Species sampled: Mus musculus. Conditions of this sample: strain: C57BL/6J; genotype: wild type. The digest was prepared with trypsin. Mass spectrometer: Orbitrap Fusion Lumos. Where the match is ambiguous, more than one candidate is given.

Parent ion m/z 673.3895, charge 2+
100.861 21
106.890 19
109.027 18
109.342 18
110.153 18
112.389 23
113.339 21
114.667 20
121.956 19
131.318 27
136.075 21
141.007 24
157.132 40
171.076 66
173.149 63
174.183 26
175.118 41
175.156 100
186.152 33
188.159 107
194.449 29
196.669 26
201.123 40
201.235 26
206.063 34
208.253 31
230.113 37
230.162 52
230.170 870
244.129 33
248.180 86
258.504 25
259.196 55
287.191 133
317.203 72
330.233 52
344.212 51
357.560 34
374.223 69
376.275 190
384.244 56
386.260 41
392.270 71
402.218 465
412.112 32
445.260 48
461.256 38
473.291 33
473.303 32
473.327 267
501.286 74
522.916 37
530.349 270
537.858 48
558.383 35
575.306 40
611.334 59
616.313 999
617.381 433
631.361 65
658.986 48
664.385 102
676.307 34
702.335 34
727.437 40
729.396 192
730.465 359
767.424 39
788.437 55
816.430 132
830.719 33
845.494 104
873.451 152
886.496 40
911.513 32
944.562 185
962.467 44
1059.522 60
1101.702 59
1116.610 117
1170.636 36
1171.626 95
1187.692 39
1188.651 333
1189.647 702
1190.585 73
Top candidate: (tmt)-GDVDISGPK(tmt), very strong
PTMs: a TMT 6/10/11-plex tag on the N-terminus and a TMT 6/10/11-plex tag on K9; Theoretical neutral mass: 1344.7655 Da; Intensity explained: 58%; Cleavages seen: 8 of 8; Protein: AHNAK nucleoprotein (Ahnak, E9Q616); Organism: Mus musculus
Ion assignments: 616.313 is b4, 230.170 is cleaved tag, 402.218 is b2, 617.381 is y4, 730.465 is y5, 530.349 is y3, 473.327 is y2, 729.396 is b5, 376.275 is y1, 944.562 is y7, 873.451 is b7, 287.191 is b1, 816.430 is b6, 845.494 is y6, 664.385 is p-H2O++, 501.286 is b3, 374.223 is a2, 788.437 is a6, 259.196 is a1, 201.123 is internal-IS, 473.291 is a3